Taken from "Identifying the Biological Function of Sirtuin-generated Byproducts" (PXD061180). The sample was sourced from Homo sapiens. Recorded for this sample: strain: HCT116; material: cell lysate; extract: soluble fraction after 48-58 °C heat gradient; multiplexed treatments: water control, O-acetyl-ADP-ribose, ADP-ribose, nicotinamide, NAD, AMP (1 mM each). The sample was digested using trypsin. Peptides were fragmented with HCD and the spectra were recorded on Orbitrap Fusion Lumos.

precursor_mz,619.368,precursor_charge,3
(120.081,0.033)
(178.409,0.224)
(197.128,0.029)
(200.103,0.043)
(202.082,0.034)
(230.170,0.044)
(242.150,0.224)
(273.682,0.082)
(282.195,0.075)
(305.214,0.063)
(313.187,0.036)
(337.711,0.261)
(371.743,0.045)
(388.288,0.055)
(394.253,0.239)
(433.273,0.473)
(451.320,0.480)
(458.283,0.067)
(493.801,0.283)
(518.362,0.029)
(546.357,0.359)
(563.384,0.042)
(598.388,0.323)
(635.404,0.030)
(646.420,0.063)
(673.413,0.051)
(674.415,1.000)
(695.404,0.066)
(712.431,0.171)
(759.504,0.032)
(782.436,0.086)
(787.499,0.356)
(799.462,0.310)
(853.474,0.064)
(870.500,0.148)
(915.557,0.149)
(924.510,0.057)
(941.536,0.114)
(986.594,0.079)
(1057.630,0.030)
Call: [TMTpro]-QLQLQAASNFK[TMTpro], confident, 99%
Mods: a TMTpro tag on the N-terminus and a TMTpro tag on K11
Elemental formula: C71[13C]14H140N18[15N]4O23
Calculated mass: 1855.0813 Da
Intensity explained: 76%
Bond coverage: 10 of 10
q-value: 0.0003
Protein: Casein kinase II subunit beta (CSNK2B, P67870)
Peptide ends: one end was not made by the enzyme
Order not fixed by the main ion series: none
Marked peaks: b3 at 674.415, y1 at 451.320, b1 at 433.273, b2 at 546.357, b4 at 787.499, y2 at 598.388, y4 at 799.462, internal-LQ at 242.150, y3 at 712.431, b5 at 915.557, y5 at 870.500, y6 at 941.536, y4-NH3 at 782.436, b6 at 986.594, y3-NH3 at 695.404, y5-NH3 at 853.474, cleaved tag at 305.214, a3 at 646.420, y6-NH3 at 924.510, internal-QA at 200.103, internal-LQA at 313.187, internal-SN at 202.082, imm F at 120.081, a4 at 759.504, b7 at 1057.630, a2 at 518.362